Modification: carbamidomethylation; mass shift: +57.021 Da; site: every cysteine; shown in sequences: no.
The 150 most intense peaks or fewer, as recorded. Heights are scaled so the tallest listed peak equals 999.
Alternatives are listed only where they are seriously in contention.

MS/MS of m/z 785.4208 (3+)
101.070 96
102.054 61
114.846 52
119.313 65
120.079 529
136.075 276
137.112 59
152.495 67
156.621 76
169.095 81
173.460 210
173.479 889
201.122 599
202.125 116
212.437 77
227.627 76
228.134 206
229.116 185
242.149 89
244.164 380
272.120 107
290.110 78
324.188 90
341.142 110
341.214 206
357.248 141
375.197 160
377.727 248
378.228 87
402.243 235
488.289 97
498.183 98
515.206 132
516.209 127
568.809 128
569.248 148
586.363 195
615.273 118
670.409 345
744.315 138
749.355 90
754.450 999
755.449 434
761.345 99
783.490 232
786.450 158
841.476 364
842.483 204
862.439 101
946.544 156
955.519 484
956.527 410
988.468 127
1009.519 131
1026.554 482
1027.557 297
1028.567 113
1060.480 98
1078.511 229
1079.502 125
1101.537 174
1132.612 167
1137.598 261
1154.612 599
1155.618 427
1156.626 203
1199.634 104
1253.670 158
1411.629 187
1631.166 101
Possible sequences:
1) DIDNGVFVQLVQANSPAALGGLR (confidence 0.99)
Monoisotopic mass: 2353.2390 Da | Species: Labeo rohita | Order not shown by the fragments: D1-I2, D3-G5, V6-F7, V8-Q9, P16-A17, A18-L19, G20-R23
What each peak is:
754.450: y8
201.122: a2
1154.612: y12
120.079: imm. F
955.519: y10
1026.554: y11
755.449: y8 iso1
1155.618: y12 iso1
956.527: y10 iso1
841.476: y9
1027.557: y11 iso1
1137.598: y12-NH3
377.727: y8^2
402.243: y4
341.214: internal VQL
228.134: internal VQ
842.483: y9 iso1
1156.626: y12 iso2
586.363: y6
229.116: b2
1101.537: b10
375.197: internal FVQ
1253.670: y13
744.315: b7-NH3
515.206: b5
1009.519: y11-NH3
568.809: y12-H2O^2
988.468: b9
202.125: a2 iso1
1028.567: y11 iso2
761.345: b7
498.183: b5-NH3
101.070: imm. Q
242.149: internal QL
378.228: y8^2 iso1
169.095: internal PA

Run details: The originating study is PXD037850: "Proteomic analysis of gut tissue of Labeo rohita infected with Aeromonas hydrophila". The sample was taken from Labeo rohita. Experimental condition: material: intestine tissue; treatment: vehicle (PBS injection); time: 48 hours post infection. Digested with trypsin. MS instrument: Orbitrap Fusion | fragmentation: HCD.